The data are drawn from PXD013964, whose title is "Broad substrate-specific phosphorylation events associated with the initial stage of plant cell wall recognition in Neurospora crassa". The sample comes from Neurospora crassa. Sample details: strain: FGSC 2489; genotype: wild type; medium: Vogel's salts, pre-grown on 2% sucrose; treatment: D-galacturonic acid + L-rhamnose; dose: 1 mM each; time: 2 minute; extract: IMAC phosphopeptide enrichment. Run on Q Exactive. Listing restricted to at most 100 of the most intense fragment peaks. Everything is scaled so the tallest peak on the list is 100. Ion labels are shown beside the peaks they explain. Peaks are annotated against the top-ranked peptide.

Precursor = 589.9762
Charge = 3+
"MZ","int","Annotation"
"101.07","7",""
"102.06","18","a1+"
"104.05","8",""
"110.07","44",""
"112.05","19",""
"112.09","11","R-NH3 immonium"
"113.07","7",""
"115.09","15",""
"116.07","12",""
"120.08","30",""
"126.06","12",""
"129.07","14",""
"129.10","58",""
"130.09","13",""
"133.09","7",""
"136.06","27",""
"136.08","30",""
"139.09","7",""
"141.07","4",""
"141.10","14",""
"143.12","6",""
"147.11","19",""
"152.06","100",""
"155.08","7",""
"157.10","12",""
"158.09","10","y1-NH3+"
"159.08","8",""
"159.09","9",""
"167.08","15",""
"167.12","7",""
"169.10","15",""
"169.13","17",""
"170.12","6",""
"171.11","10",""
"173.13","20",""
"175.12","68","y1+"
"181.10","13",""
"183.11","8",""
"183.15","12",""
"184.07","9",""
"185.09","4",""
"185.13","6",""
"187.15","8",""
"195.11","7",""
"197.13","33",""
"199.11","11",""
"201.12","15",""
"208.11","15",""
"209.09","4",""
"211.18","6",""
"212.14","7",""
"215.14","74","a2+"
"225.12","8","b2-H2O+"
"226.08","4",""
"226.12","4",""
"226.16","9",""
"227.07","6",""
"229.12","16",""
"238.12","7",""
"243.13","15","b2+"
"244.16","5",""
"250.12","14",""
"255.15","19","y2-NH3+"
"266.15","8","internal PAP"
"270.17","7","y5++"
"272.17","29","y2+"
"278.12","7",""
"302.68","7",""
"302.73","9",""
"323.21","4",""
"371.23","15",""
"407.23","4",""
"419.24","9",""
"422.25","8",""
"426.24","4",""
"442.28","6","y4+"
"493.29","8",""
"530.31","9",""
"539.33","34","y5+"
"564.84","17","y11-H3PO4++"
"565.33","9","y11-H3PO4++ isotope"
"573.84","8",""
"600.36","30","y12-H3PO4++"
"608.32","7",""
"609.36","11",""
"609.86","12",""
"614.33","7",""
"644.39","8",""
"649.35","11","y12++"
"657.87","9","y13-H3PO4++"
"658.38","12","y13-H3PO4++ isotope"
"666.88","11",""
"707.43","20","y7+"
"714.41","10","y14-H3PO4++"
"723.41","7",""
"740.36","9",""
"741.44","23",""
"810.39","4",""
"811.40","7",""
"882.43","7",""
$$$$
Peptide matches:
* EILDAPVRS(ph)PAPAVPR | very strong
Molecular formula: C75H127N22O25P
Mass error: -0.7 ppm
Backbone bonds with an ion: 7 of 15